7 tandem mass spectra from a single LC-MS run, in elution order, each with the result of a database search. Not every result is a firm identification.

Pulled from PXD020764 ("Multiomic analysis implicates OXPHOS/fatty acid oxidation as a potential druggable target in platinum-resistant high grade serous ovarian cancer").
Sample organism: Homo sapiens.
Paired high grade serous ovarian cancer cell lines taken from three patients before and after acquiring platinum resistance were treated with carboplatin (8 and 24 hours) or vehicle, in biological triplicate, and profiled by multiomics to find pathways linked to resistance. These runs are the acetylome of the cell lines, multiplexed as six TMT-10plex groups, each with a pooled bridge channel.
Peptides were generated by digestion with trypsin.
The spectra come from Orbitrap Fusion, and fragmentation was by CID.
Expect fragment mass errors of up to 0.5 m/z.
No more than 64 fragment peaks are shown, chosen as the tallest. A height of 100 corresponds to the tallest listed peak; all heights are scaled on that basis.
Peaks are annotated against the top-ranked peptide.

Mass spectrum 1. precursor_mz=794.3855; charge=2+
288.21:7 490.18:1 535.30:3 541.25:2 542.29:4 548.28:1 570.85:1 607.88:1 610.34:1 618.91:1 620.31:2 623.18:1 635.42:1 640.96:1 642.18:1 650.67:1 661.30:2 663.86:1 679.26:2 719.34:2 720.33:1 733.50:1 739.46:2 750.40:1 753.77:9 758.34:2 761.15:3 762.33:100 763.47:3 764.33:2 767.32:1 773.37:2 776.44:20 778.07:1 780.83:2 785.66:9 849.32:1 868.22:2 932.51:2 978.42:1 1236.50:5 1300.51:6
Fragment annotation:
mz,ion
288.21,y(2)
785.66,p-H2O++
1300.51,b(8)
Call: [+229.1629]-NHEEEM[+15.9949]K[+42.0106]DLR
ID confidence: 90%
Runners-up: none

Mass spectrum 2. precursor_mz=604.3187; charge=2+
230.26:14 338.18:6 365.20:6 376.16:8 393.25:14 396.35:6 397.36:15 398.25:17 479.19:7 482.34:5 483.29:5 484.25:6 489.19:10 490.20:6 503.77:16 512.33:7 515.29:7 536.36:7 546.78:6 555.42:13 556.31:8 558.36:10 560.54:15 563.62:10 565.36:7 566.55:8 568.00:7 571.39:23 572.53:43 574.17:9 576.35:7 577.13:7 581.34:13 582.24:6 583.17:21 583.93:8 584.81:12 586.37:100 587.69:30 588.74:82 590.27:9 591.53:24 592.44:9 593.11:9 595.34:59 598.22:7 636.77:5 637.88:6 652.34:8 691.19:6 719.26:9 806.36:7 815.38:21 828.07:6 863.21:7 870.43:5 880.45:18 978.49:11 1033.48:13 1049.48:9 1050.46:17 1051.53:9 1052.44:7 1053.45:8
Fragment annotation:
mz,ion
365.20,a(1)
393.25,b(1)
489.19,y(4)
595.34,p-H2O++
652.34,y(5)
691.19,a(3)
719.26,b(3)
806.36,b(4)
815.38,y(6)
863.21,b(5)
1033.48,b(6)
Call: [+229.1629]-YYYSGK[+42.0106]R
ID confidence: 90%
Runners-up: none

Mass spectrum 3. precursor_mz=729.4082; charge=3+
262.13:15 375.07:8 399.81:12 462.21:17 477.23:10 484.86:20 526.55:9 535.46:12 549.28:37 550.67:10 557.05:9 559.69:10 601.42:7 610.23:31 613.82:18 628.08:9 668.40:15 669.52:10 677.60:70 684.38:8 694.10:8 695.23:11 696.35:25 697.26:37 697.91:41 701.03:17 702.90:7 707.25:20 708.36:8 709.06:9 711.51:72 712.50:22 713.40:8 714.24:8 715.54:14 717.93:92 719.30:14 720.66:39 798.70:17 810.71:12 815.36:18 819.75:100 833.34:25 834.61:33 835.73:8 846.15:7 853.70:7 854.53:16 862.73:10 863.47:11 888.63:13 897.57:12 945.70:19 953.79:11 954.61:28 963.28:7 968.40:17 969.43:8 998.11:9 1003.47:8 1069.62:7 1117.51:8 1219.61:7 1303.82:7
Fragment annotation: nothing assigned
Call: not identified

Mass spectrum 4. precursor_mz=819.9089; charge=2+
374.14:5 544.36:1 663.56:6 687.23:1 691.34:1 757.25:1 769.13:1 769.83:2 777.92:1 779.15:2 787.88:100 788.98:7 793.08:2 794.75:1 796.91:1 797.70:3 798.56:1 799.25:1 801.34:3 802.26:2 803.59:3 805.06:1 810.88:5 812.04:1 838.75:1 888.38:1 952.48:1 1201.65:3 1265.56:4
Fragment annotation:
mz,ion
663.56,a(4)
691.34,b(4)
801.34,y(7)
810.88,p-H2O++
952.48,b(6)
Call: [+229.1629]-SGK[+42.0106]FM[+15.9949]NPTDQAR
ID confidence: 90%
Runners-up: none

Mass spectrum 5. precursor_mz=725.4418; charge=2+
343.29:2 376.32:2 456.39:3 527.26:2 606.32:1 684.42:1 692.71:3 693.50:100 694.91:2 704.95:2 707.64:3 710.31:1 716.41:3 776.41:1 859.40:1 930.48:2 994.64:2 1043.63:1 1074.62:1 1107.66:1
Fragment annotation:
mz,ion
343.29,b(1)
376.32,y(1)
456.39,b(2)
527.26,b(3)
716.41,p-H2O++
994.64,y(6)
1074.62,b(7)
Call: [+229.1629]-LIAM[+15.9949]K[+42.0106]TEK[+229.1629]
ID confidence: 90%
Runners-up: none

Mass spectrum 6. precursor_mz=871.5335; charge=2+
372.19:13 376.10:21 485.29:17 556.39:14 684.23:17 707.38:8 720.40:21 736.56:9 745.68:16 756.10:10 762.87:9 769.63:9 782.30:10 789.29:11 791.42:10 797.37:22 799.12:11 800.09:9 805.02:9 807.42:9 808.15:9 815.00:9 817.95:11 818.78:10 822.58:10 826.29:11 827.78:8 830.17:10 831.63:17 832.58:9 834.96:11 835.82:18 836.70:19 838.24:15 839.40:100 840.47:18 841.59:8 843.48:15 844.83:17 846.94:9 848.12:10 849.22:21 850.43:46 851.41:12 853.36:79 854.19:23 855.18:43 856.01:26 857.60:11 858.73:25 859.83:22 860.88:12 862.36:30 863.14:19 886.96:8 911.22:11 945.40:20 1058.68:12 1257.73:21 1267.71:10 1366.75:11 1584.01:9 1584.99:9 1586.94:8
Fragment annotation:
mz,ion
372.19,b(2)
376.10,y(1)
485.29,b(3)
556.39,b(4)
684.23,b(5)
797.37,b(6)
831.63,y(5)
832.58,y(5) 13C
862.36,p-H2O++
945.40,y(6)
1058.68,y(7)
1257.73,y(9)
1267.71,b(10)
1366.75,b(11)
Call: [+229.1629]-AAIAQLNGK[+42.0106]EVK[+229.1629]
ID confidence: 99%
Runners-up: none

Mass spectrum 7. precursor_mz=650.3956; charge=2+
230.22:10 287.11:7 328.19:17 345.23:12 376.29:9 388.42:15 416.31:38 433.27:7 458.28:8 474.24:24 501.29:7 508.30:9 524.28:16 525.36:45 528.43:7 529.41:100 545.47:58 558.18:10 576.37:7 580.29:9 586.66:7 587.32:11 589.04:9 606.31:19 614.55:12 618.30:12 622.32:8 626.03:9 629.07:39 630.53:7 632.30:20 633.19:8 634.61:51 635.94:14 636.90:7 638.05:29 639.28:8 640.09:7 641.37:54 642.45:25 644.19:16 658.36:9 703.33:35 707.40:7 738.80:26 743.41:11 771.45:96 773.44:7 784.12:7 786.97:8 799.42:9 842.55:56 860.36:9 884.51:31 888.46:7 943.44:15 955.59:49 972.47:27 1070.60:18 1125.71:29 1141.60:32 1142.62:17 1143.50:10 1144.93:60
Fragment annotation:
mz,ion
287.11,b(1)
328.19,y(2)-NH3
345.23,y(2)
388.42,a(2)
416.31,b(2)
458.28,y(3)
501.29,a(3)
529.41,y(4)
641.37,p-H2O++
658.36,y(5)
771.45,y(6) or b(5)
842.55,b(6)
884.51,y(7)
955.59,b(7)
1125.71,b(8)
Call: [+229.1629]-GELLEAIK[+42.0106]R
ID confidence: 99%
Runners-up: none